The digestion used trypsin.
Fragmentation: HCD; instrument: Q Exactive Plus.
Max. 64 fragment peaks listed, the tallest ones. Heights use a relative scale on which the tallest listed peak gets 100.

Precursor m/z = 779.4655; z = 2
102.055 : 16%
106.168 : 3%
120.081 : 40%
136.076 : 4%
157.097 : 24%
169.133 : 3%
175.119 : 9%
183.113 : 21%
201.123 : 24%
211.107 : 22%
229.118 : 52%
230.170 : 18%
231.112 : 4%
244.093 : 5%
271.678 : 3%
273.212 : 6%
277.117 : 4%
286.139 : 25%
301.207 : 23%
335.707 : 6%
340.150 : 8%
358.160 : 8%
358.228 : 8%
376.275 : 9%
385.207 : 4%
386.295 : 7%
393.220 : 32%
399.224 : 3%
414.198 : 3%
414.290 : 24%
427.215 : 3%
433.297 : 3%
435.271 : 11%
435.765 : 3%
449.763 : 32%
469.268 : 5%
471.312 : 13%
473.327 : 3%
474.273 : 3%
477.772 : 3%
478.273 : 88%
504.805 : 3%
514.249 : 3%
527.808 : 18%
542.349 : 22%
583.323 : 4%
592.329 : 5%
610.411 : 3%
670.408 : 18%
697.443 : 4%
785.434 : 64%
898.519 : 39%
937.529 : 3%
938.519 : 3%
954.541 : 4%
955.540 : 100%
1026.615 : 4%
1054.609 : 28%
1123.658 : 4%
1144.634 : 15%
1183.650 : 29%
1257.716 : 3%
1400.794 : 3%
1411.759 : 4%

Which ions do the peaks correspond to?
120.081,imm. F
175.119,y1
230.170,cleaved tag
273.212,a1
301.207,b1
386.295,a2
414.290,b2
435.271,y3
610.411,b4
697.443,b5
1123.658,b9
1144.634,y10
1257.716,y11

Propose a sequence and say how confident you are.
[TMT6plex]-ALPVSPTIDFIR
ID confidence: high, 99%

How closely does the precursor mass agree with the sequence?
m/z calculated: 779.4637. Resulting error: +2.3 ppm.

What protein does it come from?
Hypoxanthine phosphoribosyltransferase (hpt, A0A6P1ZIJ2), residues 54 to 65.

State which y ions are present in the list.
y1, y3, y10 and y11.